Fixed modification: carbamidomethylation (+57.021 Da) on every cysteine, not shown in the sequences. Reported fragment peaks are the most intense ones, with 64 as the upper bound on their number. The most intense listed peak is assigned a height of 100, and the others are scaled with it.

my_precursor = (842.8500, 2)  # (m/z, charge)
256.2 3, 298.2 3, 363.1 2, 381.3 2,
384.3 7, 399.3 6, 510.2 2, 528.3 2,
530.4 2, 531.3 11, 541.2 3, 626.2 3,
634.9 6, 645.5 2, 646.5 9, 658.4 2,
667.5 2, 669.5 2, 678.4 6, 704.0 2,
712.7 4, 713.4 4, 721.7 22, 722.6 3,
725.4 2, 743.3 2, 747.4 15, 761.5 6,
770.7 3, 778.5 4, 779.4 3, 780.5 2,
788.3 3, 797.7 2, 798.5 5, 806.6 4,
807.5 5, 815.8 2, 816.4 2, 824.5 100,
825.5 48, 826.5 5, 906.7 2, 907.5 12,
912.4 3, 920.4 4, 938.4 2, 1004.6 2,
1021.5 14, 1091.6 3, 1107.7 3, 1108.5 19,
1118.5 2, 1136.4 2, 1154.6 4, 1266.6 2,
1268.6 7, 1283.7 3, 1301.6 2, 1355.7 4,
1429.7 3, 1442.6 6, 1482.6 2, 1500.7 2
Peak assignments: y2 (256.2), y3 (384.3), y4 (531.3), y5 (646.5), y6 (747.4), y7 (907.5), y8 (1021.5), y9 (1108.5), y10 (1268.6), y10++ (634.9), y11 (1355.7), y11++ (678.4), y12 (1442.6), y12++ (721.7), b8 (938.4), b10 (1154.6), b11 (1301.6), b12 (1429.7), b13 (1500.7), b4-H2O (399.3), b7-NH3 (761.5), b8-H2O (920.4), b10-H2O (1136.4)
Putative peptide: EISSCSNCTDFQAR(+10)
Probability: 0.99
Error: -0.1 ppm | Intensity explained: 41% | Bond coverage: 12 of 13 | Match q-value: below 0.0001 | Protein's organism: Staphylococcus aureus | Residues whose order the peaks leave open: E1-I2

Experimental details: Sampled organism(s): Staphylococcus aureus subsp. aureus str. Newman. The sample was digested using trypsin. Precursors were fragmented using CID. MS2 resolution: low (0.5 m/z tolerance).